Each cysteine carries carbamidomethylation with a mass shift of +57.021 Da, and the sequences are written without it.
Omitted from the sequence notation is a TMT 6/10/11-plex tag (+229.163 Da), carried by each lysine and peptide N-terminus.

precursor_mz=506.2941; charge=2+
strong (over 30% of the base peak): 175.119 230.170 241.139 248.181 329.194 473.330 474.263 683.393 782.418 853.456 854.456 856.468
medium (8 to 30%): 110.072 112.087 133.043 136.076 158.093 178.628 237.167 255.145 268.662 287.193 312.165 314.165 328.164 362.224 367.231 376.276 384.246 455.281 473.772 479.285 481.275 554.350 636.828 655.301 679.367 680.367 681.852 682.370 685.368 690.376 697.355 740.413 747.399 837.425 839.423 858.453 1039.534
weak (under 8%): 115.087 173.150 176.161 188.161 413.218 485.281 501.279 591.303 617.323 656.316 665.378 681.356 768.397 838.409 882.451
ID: PGAVEGPR - 99%
Mods: only the fixed ones; Calculated monoisotopic mass: 1010.5712 Da; Mass error: +2.4 ppm; Share of listed intensity explained: 33%; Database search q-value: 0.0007; From protein: Calcium/calmodulin-dependent protein kinase type 1 (Camk1, Q63450); Position in protein: 2-9; Stretches of unproven order: none
Peak labels:
230.17  tag ion
329.19  y3
175.12  y1
683.39  b5
554.35  b4
740.41  b6
255.15  y2-NH3
158.09  y1-NH3
112.09  imm(R-NH3)
312.17  y3-NH3
455.28  b3
384.25  b2
685.37  y7
665.38  b5-H2O

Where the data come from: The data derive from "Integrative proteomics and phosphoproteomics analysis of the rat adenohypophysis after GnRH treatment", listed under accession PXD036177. The sample originates from Rattus norvegicus. The sample: material: adenohypophysis; multiplexed conditions: negative control and GnRH (gonadorelin) treated. The enzyme used for digestion was trypsin. Acquired on Q Exactive HF with HCD.